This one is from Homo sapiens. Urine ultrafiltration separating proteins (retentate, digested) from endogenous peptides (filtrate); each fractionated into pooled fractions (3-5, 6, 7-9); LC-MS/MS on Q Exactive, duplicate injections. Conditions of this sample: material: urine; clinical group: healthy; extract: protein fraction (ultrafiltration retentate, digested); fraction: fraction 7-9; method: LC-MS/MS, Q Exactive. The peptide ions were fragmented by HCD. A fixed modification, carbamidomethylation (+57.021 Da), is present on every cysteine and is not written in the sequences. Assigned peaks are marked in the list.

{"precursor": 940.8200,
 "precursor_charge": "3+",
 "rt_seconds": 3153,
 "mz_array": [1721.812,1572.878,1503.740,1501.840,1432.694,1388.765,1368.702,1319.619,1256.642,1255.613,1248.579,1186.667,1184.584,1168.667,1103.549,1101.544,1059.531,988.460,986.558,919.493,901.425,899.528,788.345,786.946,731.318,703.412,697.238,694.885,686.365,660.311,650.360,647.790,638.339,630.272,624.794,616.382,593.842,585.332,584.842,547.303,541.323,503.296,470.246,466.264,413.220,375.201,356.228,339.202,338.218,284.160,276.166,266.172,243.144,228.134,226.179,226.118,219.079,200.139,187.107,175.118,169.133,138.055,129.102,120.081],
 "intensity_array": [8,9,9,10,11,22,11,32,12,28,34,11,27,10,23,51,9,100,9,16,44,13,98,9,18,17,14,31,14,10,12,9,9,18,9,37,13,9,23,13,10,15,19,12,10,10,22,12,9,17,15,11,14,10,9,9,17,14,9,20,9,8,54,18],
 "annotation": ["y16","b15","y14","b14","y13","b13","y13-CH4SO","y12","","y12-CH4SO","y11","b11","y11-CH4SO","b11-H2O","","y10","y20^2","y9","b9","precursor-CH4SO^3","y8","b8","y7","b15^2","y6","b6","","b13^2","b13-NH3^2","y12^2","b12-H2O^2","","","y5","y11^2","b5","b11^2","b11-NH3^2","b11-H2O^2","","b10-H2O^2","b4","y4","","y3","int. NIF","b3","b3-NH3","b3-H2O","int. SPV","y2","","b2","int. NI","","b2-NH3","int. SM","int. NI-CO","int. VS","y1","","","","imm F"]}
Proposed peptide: KNIFISPVSISMALAM(ox)LSLGTCGHTR
Reliability: almost certain, 99%
Modified residues: oxidation on M16
Chemical formula: C122H206N34O36S3
Calculated monoisotopic mass: 2819.4496 Da
Mass error: -4.1 ppm
Share of listed intensity explained: 85%
Bonds covered: 23 of 25
Protein: Corticosteroid-binding globulin (SERPINA6, P08185)
Observed mass: 2819.438 Da
Residues whose order the peaks leave open: K1-N2, P7-V8